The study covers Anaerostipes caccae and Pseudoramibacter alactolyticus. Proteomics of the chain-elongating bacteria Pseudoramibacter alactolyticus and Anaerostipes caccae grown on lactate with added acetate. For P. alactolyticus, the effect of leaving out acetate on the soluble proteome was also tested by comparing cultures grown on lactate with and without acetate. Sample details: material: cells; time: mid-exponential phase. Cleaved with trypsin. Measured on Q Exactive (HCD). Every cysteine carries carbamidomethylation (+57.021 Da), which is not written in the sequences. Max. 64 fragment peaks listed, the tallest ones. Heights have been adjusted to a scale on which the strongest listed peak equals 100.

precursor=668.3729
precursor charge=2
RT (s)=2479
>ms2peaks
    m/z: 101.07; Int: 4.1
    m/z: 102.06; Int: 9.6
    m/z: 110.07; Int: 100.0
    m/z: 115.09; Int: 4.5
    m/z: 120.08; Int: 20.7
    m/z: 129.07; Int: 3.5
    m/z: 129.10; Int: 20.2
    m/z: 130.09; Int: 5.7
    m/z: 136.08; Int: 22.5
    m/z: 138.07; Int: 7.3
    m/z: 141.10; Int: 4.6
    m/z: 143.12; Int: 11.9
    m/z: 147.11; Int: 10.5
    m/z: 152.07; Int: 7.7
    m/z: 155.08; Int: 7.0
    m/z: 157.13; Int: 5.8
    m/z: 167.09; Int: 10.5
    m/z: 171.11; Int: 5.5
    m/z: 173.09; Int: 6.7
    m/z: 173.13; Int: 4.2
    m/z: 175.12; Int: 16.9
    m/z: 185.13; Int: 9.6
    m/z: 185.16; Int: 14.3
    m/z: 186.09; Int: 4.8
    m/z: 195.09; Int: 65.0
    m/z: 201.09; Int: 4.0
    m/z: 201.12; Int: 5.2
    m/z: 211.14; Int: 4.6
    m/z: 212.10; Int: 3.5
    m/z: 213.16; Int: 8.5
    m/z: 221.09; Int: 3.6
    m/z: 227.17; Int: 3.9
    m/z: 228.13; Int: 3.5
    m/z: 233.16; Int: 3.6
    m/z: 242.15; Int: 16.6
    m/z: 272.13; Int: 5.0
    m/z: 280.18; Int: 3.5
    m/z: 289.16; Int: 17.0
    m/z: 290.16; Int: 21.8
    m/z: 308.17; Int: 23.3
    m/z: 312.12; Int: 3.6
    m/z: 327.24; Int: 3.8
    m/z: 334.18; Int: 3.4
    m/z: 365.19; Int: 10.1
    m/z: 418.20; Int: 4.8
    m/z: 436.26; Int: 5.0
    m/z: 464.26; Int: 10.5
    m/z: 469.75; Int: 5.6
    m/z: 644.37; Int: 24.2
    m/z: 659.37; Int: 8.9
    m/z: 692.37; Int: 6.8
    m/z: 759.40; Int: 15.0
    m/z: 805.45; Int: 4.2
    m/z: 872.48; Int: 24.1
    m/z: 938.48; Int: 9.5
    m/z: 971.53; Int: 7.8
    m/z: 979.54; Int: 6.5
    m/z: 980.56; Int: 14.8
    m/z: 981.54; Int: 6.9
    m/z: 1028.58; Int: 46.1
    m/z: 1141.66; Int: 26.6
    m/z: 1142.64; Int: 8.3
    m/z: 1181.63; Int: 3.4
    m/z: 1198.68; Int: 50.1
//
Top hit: HGIGVIDLIENR
Est. probability: 99%
Modifications: none | Formula: C58H98N18O18 | Calculated mass: 1334.7306 Da | Mass error: +0.4 ppm | Intensity explained: 67% | Bonds covered: 11 of 11 | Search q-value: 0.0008 | Protein: Argininosuccinate synthase (argG, E6MFI0) | Position in protein: 254-265 | Organism: Pseudoramibacter alactolyticus | Observed mass: 1334.731 Da | Order taken from the database: none
Matched peaks: 102.06 = immonium E; 110.07 = immonium H; 143.12 = GI-CO internal; 167.09 = a2+; 171.11 = GI internal; 175.12 = y1+; 185.16 = VI-CO internal; 195.09 = b2+; 213.16 = VI internal; 227.17 = LI internal; 228.13 = GIG internal; 272.13 = y2-NH3+; 280.18 = a3+; 289.16 = y2+; 290.16 = b3-H2O+; 308.17 = b3+; 365.19 = b4+; 418.20 = y3+; 436.26 = a5+; 464.26 = b5+; 644.37 = y5+; 659.37 = prec-H2O++; 759.40 = y6+; 805.45 = b8+; 872.48 = y7+; 1028.58 = y9+; 1141.66 = y10+; 1198.68 = y11+